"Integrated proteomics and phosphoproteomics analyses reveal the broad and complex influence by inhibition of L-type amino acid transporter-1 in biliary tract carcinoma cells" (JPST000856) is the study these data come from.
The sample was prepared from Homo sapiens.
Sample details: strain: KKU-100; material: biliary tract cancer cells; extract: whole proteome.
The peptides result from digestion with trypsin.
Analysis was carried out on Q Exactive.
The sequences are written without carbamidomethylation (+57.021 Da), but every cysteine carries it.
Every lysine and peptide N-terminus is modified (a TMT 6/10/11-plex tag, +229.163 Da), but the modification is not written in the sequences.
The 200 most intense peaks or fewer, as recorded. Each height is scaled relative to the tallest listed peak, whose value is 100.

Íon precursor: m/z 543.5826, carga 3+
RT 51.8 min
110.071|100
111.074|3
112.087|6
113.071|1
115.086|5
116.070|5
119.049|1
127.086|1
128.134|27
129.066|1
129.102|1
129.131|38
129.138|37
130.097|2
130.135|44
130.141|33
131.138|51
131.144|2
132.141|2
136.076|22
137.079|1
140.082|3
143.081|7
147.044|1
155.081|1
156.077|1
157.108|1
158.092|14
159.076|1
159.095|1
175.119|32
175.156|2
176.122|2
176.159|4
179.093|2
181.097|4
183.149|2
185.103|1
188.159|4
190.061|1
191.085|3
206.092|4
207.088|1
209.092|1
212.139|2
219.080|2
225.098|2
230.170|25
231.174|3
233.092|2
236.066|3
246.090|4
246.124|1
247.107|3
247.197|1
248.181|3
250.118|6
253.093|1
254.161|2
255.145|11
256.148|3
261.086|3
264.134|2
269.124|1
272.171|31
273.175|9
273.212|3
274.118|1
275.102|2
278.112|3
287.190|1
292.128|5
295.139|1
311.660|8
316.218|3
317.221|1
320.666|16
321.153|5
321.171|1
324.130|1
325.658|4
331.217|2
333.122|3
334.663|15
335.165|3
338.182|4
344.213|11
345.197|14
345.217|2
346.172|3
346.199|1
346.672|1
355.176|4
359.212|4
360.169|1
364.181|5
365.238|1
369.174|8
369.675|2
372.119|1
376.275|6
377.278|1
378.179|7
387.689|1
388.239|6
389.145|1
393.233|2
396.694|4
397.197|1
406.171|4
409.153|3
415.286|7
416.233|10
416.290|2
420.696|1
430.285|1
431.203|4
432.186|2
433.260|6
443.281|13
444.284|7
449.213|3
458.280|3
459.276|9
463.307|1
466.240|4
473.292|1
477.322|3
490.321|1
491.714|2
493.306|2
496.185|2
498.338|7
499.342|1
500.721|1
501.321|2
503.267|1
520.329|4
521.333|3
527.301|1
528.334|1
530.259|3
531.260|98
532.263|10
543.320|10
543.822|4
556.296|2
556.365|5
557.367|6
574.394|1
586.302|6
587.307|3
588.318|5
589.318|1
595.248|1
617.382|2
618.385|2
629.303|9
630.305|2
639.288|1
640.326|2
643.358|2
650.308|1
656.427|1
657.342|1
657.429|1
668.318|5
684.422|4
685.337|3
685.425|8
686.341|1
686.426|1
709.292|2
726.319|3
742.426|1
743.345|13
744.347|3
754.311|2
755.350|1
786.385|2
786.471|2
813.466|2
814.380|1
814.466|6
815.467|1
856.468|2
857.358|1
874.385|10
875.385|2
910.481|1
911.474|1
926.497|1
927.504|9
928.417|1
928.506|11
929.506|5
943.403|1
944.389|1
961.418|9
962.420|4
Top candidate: N(deam)ADHSMNYQYR (confident)
Mods: deamidation on N1 | Explained intensity: 64% | Bonds covered: 10 of 10 | Source protein: Interleukin enhancer-binding factor 3 (ILF3, Q12906) | Position in protein: 884-894 | Species: Homo sapiens | Observed mass: 1627.726 Da | Stretches of unproven order: none
Peak assignments: 110.071 [imm(H)], 111.074 [imm(H) iso1], 112.087 [imm(R-NH3)], 128.134 [reporter], 129.131 [reporter], 129.138 [reporter], 130.135 [reporter], 130.141 [reporter], 131.138 [reporter], 131.144 [reporter], 132.141 [reporter iso1], 136.076 [imm(Y)], 137.079 [imm(Y) iso1], 157.108 [y1-H2O], 158.092 [y1-NH3], 159.095 [y1-NH3 iso1], 175.119 [y1], 176.122 [y1 iso1], 191.085 [internal SM-CO], 207.088 [internal HS-H2O], 219.080 [internal SM], 225.098 [internal HS], 230.170 [cleaved tag], 231.174 [cleaved tag iso1], 246.090 [internal MN], 250.118 [internal NY-CO], 253.093 [internal DH], 264.134 [internal YQ-CO], 278.112 [internal NY], 292.128 [internal YQ], 321.153 [y2-NH3], 324.130 [internal ADH], 325.658 [b4-H2O^2+], 333.122 [internal SMN], 334.663 [b4^2+], 335.165 [b4^2+ iso1], 338.182 [y2], 345.197 [b1], 346.199 [b1 iso1], 369.174 [b5-H2O^2+], 369.675 [b5-H2O^2+ iso1], 378.179 [b5^2+], 388.239 [a2], 406.171 [internal NYQ], 409.153 [internal MNY], 416.233 [b2], 449.213 [y3-NH3], 466.240 [y3], 491.714 [b7-H2O^2+], 496.185 [internal SMNY], 500.721 [b7^2+], 503.267 [a3], 531.260 [b3], 532.263 [b3 iso1], 629.303 [y4], 630.305 [y4 iso1], 640.326 [a4], 650.308 [b4-H2O], 668.318 [b4], 726.319 [y5-NH3], 743.345 [y5], 744.347 [y5 iso1], 755.350 [b5], 857.358 [y6-NH3], 874.385 [y6], 875.385 [y6 iso1], 943.403 [y7-H2O], 944.389 [y7-NH3], 961.418 [y7], 962.420 [y7 iso1]